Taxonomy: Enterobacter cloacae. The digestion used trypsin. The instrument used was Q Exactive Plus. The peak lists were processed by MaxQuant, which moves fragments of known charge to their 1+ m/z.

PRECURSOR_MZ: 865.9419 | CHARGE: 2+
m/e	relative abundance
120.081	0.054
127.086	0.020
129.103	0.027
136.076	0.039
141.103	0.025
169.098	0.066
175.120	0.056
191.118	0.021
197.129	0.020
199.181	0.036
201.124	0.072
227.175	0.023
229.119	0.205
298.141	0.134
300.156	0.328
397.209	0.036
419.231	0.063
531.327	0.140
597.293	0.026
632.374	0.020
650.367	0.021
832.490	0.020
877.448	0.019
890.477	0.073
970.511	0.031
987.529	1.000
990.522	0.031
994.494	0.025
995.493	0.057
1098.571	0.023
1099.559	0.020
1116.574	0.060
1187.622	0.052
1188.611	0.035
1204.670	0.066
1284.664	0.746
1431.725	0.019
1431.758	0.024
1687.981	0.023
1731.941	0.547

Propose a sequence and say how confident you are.
VEAFPAEPPFDGVISR (99%)

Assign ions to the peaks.
175.12 -> y1 | 531.33 -> y5 | 890.48 -> y8 | 987.53 -> y9 | 1116.57 -> y10 | 1284.66 -> y12 | 1431.73 -> y13 | 229.12 -> b2 | 300.16 -> b3 | 970.51 -> y9-NH3 | 1098.57 -> y10-H2O | 201.12 -> a2 | 141.10 -> internal PA-CO | 169.10 -> internal PA | 298.14 -> internal PAE | 120.08 -> immonium F

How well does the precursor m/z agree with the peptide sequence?
The error is +1.0 ppm relative to the theoretical m/z of 865.9410.